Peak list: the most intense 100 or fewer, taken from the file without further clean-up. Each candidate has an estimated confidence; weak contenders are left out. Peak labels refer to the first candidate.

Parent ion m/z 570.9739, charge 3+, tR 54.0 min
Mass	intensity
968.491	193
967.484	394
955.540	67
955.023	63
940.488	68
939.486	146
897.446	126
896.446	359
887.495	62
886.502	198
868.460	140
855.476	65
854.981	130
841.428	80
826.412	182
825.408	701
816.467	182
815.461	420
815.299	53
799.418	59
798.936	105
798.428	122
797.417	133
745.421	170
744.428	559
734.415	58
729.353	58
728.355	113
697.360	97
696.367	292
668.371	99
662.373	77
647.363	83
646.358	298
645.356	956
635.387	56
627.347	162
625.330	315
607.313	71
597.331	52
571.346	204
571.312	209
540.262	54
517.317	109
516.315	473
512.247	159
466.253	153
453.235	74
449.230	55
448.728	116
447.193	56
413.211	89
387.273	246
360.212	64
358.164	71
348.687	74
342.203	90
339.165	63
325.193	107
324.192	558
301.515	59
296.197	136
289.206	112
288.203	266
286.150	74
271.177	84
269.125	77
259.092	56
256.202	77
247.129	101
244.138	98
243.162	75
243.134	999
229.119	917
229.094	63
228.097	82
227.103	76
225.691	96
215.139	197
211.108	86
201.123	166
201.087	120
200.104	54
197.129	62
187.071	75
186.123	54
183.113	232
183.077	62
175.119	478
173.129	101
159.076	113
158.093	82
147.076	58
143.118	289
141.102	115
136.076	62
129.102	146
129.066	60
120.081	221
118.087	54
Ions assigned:
  175.119 y1
  288.203 y2
  387.273 y3
  516.315 y4
  645.356 y5
  744.428 y6
  815.461 y7
  886.502 y8
  286.150 b2
  512.247 b4
  625.330 b5
  696.367 b6
  348.687 b6++
  825.408 b7
  413.211 b7++
  896.446 b8
  448.728 b8++
  967.484 b9
  158.093 y1-NH3
  271.177 y2-NH3
  627.347 y5-H2O
  269.125 b2-NH3
  607.313 b5-H2O
  668.371 a6
  797.417 a7
  939.486 a9
  183.077 int(AE-H2O)
  201.087 int(AE)
  201.123 int(VE-CO)
  211.108 int(VE-H2O)
  215.139 int(EL-CO)
  227.103 int(PE)
  229.119 int(VE)
  243.134 int(EL)
  259.092 int(EE)
  324.192 int(EVL-H2O)
  342.203 int(EVL)
  358.164 int(VEE)
  540.262 int(PELAE)
  244.138 int(EL) 13C
  289.206 y2 13C
  325.193 int(EVL-H2O) 13C
  449.230 b8++ 13C
  517.317 y4 13C
  646.358 y5 13C
  647.363 y5 13C2
  798.428 a7 13C
  816.467 y7 13C
  826.412 b7 13C
  897.446 b8 13C
  940.488 a9 13C
  968.491 b9 13C
Likeliest peptide: ERPELAEAAVEEVLR [secure]
Modified residues: none
Chemical formula: C73H123N21O26
Mass error: +3.0 ppm
Backbone bonds with an ion: 12 of 14
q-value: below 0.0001
Species: Streptomyces peucetius
Residues whose order the peaks leave open: E1-R2, P3-E4

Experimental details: The sample comes from Streptomyces peucetius subsp. caesius. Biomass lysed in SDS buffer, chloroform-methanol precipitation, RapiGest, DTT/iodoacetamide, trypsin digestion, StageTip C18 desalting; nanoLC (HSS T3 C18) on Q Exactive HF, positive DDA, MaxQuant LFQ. Protease: trypsin. The peptide ions were fragmented by HCD; the mass spectrometer was Q Exactive HF.